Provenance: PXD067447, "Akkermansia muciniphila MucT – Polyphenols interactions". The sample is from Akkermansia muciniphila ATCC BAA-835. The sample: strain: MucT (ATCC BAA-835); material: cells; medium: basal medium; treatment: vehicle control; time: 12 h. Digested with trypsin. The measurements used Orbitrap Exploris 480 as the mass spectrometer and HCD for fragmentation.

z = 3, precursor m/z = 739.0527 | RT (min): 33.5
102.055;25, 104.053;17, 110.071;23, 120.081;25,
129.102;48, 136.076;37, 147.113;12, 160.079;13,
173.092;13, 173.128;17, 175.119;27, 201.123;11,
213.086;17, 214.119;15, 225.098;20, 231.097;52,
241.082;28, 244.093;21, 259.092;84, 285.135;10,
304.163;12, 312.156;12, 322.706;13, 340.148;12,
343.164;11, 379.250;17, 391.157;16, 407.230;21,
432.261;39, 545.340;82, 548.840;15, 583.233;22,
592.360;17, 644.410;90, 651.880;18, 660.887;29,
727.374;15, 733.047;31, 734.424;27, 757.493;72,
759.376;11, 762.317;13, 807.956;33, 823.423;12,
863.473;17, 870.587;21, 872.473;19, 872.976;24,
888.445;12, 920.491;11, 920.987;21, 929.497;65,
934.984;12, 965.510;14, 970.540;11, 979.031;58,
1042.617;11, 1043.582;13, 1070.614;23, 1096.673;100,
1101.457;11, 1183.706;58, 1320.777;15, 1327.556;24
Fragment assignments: 175.119 y1 +R | 304.163 y2 +E | 432.261 y3 +K | 545.340 y4 +I | 644.410 y5 +V | 322.706 y5++ | 757.493 y6 +L | 379.250 y6++ | 870.587 y7 +I | 1096.673 y9 +PE | 548.840 y9++ | 1183.706 y10 +S | 592.360 y10++ | 1320.777 y11 +H | 660.887 y11++ | 734.424 y12++ +F | 807.956 y13++ +F | 872.473 y14++ +E | 929.497 y15++ +N | 979.031 y16++ +V | 259.092 b2 +EE | 651.880 y11-H2O++ | 863.473 y14-H2O++ | 920.491 y15-H2O++ | 920.987 y15-NH3++ | 241.082 b2-H2O | 340.148 b3-H2O | 583.233 b5-H2O | 1101.457 b9-H2O | 1327.556 b11-H2O | 102.055 a1 | 231.097 a2 | 733.047 prec-H2O+++ | 214.119 VN internal | 225.098 HS internal | 244.093 NE internal | 285.135 FH internal | 343.164 EVN internal | 110.071 H immonium | 120.081 F immonium | 872.976 y14++ isotope
Ranked matches:
#1 EEVNEFFHSPEILVIKER	0.99
Error: +1.9 ppm; Intensity explained: 77%; Bond coverage: 15 of 17; Source protein: Class II aldolase/adducin family protein (Amuc_1829, B2UN36); Residues: 27-44; Measured neutral mass: 2214.136 Da; Residues the ladder does not order: P10-E11